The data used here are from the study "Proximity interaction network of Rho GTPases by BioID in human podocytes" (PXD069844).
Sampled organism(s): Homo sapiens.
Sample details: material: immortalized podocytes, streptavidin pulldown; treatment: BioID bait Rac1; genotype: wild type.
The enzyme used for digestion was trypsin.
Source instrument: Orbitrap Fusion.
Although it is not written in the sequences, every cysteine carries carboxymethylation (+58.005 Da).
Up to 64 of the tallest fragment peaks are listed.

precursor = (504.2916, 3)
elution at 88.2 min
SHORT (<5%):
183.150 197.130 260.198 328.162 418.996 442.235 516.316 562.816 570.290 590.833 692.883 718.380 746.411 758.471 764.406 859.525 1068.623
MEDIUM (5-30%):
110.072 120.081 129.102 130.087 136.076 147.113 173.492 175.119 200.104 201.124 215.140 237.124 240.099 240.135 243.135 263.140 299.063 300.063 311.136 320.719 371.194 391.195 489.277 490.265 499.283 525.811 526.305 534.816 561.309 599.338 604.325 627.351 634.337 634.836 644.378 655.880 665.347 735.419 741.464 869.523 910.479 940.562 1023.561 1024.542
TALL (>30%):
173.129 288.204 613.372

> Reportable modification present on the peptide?
No modification to report.

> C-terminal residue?
Arginine, symbol R.

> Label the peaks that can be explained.
- 173.129: a(2)
- 288.204: y(2)
- 613.372: y(5)
- 201.124: b(2)
- 655.880: y(11)++
- 741.464: y(6)
- 499.283: y(4)-NH3
- 175.119: y(1)
- 940.562: y(8)
- 243.135: internal LE
- 215.140: internal LE-CO
- 599.338: y(10)++
- 526.305: y(9)-NH3++
- 869.523: y(7)
- 371.194: internal LEQ
- 534.816: y(9)++
- 200.104: internal QA
- 525.811: y(9)-H2O++
- 489.277: b(9)-H2O++
- 516.316: y(4)
- 442.235: internal LEQA
- 1068.623: y(9)
- 328.162: internal QAQ

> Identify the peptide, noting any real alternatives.
SLLEQAQKPIDIR - very strong